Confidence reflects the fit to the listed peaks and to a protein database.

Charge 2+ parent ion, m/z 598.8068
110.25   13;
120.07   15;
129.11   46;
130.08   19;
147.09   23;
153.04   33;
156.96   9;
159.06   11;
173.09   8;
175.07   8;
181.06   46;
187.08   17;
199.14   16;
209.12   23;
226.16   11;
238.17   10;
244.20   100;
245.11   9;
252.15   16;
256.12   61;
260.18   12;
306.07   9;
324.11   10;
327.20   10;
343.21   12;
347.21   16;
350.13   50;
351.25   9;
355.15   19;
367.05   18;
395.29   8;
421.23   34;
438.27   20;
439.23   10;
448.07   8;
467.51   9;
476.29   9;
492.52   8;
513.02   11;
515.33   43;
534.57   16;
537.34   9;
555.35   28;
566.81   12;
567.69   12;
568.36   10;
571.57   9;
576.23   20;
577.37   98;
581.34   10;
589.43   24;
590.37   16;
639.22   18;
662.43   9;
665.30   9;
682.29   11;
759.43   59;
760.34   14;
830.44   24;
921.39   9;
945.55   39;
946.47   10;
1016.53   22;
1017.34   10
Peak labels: 147.09 [y1], 260.18 [y2], 347.21 [y3], 515.33 [y5], 662.43 [y6], 759.43 [y7], 830.44 [y8], 945.55 [y9], 1016.53 [y10], 181.06 [b1], 252.15 [b2], 367.05 [b3], 438.27 [b4], 682.29 [b6], 129.11 [y1-H2O], 153.04 [a1], 120.07 [F immonium], 760.34 [y7 13C], 946.47 [y9 13C], 1017.34 [y10 13C]
First choice: (+43.01)-HADAPFPASIK
ID confidence: strong
Mods: carbamylation on the N-terminus
Elemental formula: C54H81N15O16
Precursor mass error: +0.4 ppm
Intensity explained: 37%
Backbone bonds with an ion: 9 of 10
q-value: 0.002
From protein: 50S ribosomal protein L3 (rplC, A0ABU5LVA5)
Residues: 213-223
Stretches of unproven order: P7-A8

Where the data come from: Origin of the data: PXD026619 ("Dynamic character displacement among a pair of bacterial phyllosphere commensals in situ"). The study covers Rhizobium sp. Leaf68 and Sphingomonas sp. Leaf257. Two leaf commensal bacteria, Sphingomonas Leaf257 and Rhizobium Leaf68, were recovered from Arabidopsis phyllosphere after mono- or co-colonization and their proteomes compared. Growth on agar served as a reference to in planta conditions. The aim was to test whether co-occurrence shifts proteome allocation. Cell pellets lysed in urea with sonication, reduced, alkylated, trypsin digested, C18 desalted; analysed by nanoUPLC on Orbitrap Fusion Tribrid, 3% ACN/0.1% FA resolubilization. The peptides result from digestion with trypsin. Precursors were fragmented using HCD; instrument: Orbitrap Fusion. Fragments were measured at unit resolution, so match them within 0.5 m/z.